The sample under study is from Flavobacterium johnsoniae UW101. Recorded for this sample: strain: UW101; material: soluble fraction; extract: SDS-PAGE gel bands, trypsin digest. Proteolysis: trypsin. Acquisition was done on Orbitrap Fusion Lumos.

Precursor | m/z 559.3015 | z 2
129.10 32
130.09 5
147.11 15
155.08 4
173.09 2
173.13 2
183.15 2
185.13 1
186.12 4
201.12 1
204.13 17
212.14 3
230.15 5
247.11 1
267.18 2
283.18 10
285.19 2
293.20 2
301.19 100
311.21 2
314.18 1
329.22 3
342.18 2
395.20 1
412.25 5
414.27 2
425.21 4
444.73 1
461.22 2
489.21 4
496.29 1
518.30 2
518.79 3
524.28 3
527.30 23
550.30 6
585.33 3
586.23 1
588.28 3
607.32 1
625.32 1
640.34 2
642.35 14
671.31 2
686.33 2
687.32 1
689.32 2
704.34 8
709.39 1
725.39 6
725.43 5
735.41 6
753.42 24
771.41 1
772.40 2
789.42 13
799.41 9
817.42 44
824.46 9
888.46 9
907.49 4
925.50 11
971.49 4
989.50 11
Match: KTVM(+15.99)GGGGLPGK
How sure: 0.99
Mods: oxidation on M4
Elemental formula: C47H84N14O15S
Protein: DNA gyrase subunit B (gyrB, A5FHP2)
Residues: 405-416
Precursor neutral mass: 1116.588 Da
Order not fixed by the main ion series: none
Annotated peaks: y1 147.11 | y2 204.13 | y3 301.19 | y4 414.27 | y7 585.33 | y8 642.35 | y9²⁺ 395.20 | y10 888.46 | y10²⁺ 444.73 | y11 989.50 | b2 230.15 | b3 329.22 | b8 704.34 | b9 817.42 | b11 971.49 | y1-H2O 129.10 | y1-NH3 130.09 | y2-H2O 186.12 | y3-H2O 283.18 | y8-NH3 625.32 | y9-CH4SO 725.39 | y10-CH4SO 824.46 | y11-CH4SO 925.50 | b2-H2O 212.14 | b3-H2O 311.21 | b4-CH4SO 412.25 | b8-CH4SO 640.34 | b8-H2O 686.33 | b9-CH4SO 753.42 | b9-H2O 799.41 | b11-CH4SO 907.49 | a9 789.42 | precursor-CH4SO²⁺ 527.30 | precursor-H2O²⁺ 550.30 | int PG 155.08 | int TV-CO 173.13 | int TV 201.12 | int VM(+15.99) 247.11